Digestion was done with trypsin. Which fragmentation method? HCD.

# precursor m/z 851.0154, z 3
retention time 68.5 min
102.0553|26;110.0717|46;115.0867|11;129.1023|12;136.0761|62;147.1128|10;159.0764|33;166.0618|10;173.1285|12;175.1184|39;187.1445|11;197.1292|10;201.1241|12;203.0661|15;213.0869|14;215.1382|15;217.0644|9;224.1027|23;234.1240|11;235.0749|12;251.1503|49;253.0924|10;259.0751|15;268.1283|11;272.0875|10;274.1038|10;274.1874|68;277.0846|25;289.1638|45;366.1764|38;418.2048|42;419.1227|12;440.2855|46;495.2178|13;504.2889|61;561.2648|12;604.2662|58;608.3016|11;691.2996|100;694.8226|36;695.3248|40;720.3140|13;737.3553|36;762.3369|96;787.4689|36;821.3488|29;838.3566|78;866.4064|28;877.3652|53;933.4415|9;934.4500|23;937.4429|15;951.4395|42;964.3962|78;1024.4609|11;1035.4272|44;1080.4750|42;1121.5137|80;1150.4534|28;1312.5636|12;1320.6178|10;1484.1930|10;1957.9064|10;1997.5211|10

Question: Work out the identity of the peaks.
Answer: 175.1184 is y(1); 289.1638 is y(3); 418.2048 is y(4); 604.2662 is y(6); 691.2996 is y(7); 762.3369 is y(8); 877.3652 is y(9); 964.3962 is y(10); 1035.4272 is y(11); 1150.4534 is y(12); 251.1503 is b(2); 366.1764 is b(3); 608.3016 is b(5); 838.3566 is b(7); 951.4395 is b(8); 1080.4750 is b(9); 933.4415 is b(8)-18; 159.0764 is int. AS; 203.0661 is int. SD; 217.0644 is int. M(ox)S-18; 235.0749 is int. M(ox)S; 253.0924 is int. HD; 259.0751 is int. EM(ox)-18; 274.1038 is int. SDA; 277.0846 is int. EM(ox); 495.2178 is int. HDLE; 102.0553 is imm(E); 110.0717 is imm(H)

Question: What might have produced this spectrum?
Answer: IHDLEDDLEM(ox)SSDASDASGEEGGR (prob. 99%)

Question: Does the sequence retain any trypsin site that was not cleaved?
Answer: No, none.